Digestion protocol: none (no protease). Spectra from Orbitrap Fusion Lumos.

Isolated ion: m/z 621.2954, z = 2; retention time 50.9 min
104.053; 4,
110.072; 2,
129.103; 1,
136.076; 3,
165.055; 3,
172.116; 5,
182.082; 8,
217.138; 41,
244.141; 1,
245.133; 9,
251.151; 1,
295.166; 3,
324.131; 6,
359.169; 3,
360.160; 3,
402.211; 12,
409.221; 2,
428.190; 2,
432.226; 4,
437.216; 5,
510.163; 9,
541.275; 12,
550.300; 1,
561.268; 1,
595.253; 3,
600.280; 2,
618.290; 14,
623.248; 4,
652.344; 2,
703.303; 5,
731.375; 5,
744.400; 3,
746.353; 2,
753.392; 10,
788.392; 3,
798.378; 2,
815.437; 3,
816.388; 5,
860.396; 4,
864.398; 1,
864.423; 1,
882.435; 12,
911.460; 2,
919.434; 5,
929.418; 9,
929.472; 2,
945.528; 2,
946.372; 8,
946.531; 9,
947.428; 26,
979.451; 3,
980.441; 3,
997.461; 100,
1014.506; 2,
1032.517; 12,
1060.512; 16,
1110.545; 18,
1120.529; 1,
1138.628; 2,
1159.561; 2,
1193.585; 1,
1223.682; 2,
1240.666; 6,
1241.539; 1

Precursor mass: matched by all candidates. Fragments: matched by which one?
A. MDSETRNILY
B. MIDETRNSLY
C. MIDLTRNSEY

The answer is B.

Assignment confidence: firm
Fragment annotation:
- immonium M, 104.053
- immonium Y, 136.076
- y_1+, 182.082
- a_2+, 217.138
- b_2+, 245.133
- y_2+, 295.166
- b_3+, 360.160
- y_5+, 652.344
- b_6+, 746.353
- y_6+, 753.392
- b_7+, 860.396
- y_7-H2O+, 864.423
- y_7+, 882.435
- a_8+, 919.434
- b_8-H2O+, 929.418
- b_8+, 947.428
- y_8-H2O+, 979.451
- y_8-NH3+, 980.441
- y_8+, 997.461
- a_9+, 1032.517
- b_9+, 1060.512
- y_9+, 1110.545